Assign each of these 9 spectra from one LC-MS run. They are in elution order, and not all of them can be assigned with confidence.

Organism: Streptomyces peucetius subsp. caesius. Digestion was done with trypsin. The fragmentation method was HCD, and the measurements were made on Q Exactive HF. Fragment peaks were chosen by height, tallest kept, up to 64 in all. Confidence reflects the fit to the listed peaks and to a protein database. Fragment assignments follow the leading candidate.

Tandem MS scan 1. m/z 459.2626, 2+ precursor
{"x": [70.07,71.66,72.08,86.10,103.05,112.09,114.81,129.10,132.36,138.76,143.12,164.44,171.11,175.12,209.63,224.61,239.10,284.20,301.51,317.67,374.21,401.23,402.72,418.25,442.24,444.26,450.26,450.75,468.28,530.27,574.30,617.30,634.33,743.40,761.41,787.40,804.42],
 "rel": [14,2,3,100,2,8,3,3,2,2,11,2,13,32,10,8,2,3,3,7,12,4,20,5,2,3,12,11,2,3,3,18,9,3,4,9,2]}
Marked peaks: y1 +R at 175.12; y3 +SR at 418.25; y5 +SE at 634.33; y5++ at 317.67; y6++ +I at 374.21; y7 +G at 804.42; y7++ at 402.72; b2 +LG at 171.11; b3 +I at 284.20; b7 at 743.40; y3-NH3 at 401.23; y4-NH3 at 530.27; y5-NH3 at 617.30; y7-NH3 at 787.40; a2 at 143.12; parent-H2O++ at 450.26; parent-NH3++ at 450.75; L/I immonium at 86.10; R-NH3 immonium at 112.09
Possible identities:
#1 LGISESRR (moderate)

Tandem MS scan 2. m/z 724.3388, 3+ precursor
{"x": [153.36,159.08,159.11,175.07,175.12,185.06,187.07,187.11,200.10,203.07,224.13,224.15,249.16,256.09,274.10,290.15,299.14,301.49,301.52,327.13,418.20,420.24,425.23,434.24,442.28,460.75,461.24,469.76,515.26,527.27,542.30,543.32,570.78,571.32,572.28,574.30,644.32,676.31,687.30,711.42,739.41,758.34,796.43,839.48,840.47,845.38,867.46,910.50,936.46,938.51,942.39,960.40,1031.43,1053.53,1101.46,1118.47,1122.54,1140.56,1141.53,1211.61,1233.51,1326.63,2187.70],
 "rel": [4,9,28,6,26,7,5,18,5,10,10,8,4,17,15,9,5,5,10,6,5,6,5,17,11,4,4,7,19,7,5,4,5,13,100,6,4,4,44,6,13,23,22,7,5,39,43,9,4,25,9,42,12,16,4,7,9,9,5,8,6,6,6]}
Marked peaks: none made
Possible identities: unknown

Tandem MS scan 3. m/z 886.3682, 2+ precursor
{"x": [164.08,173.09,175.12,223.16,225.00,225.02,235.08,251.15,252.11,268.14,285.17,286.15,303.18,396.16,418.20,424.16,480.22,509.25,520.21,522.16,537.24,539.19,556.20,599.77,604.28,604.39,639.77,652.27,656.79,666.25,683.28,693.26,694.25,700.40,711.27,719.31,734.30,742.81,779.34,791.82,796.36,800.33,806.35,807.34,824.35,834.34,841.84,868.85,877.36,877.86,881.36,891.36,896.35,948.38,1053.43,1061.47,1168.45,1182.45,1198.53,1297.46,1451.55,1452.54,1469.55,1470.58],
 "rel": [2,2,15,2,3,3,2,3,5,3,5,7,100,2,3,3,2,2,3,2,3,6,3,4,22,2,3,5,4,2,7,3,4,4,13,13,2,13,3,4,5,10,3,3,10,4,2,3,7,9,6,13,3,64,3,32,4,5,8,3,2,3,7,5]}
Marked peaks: none made
Possible identities: not identified

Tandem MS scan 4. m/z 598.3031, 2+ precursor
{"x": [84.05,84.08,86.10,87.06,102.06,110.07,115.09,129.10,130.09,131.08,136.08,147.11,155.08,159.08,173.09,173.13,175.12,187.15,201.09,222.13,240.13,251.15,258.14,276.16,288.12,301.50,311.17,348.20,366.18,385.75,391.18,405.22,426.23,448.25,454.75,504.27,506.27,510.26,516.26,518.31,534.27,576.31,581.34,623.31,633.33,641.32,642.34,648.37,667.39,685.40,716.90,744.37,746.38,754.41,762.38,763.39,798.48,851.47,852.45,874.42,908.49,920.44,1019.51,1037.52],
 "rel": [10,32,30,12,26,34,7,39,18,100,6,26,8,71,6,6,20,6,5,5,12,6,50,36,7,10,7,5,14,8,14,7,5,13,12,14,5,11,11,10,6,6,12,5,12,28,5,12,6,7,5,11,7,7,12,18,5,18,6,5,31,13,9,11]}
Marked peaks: none made
Possible identities: unassigned

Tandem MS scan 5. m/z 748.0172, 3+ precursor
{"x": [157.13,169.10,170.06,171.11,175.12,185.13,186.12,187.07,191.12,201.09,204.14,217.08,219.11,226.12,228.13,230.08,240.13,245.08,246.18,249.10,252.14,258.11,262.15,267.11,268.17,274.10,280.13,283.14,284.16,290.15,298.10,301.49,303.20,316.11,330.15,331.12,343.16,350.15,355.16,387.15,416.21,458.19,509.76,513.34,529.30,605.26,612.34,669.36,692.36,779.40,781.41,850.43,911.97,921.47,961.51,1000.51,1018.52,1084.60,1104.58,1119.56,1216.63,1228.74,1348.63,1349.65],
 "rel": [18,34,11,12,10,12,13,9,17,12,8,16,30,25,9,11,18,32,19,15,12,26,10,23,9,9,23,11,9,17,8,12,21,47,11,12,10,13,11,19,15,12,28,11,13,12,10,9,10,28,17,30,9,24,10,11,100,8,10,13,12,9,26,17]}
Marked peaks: none made
Possible identities: unidentified

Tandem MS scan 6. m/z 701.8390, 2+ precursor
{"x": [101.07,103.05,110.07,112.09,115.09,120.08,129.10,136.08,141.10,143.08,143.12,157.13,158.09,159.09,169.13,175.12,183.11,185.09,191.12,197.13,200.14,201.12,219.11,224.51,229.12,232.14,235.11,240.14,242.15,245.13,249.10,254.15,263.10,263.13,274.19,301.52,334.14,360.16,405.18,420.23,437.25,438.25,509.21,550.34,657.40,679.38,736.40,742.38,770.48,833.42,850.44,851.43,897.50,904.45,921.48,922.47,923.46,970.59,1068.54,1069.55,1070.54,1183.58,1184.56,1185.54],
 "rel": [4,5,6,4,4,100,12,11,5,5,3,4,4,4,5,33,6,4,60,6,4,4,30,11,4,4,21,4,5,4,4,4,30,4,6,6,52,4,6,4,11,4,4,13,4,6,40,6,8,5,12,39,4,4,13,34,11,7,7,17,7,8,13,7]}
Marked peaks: none made
Possible identities: not identified

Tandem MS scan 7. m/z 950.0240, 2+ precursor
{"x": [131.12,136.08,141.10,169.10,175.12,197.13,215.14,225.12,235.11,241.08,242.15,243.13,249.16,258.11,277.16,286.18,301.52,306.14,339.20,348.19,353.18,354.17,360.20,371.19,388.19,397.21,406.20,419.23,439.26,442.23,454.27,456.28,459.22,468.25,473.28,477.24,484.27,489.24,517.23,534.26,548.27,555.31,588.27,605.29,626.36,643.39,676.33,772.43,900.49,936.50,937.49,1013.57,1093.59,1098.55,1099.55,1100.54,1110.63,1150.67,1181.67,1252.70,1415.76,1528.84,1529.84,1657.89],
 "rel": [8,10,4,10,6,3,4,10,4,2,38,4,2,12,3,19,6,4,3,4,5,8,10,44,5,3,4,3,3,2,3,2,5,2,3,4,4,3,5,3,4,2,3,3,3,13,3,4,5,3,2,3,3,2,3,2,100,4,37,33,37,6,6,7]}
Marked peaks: none made
Possible identities: unidentified

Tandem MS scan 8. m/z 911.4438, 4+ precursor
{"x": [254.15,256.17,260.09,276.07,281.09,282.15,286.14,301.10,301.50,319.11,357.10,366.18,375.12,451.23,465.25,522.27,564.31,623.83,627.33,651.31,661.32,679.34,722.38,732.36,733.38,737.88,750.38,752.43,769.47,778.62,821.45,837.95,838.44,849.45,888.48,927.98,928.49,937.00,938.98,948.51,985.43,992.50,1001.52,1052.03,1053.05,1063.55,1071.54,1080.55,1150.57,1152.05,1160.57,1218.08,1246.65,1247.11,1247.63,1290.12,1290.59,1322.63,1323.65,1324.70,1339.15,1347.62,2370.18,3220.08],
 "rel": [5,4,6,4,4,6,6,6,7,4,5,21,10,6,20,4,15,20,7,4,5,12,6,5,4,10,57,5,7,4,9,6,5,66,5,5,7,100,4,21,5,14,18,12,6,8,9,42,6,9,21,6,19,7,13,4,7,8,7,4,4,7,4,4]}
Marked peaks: none made
Possible identities: unassigned

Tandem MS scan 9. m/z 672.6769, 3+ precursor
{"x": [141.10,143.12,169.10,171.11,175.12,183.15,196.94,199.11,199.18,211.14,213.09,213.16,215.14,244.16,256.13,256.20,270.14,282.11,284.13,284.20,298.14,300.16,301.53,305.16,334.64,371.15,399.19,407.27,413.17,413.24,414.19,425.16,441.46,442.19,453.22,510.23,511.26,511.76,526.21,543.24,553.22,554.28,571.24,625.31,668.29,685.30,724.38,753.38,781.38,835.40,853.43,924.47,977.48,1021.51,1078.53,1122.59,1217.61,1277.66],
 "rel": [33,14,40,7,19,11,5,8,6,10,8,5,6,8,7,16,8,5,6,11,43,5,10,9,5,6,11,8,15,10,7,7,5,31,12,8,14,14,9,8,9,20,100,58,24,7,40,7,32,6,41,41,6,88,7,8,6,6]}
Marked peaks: none made
Possible identities: no reliable match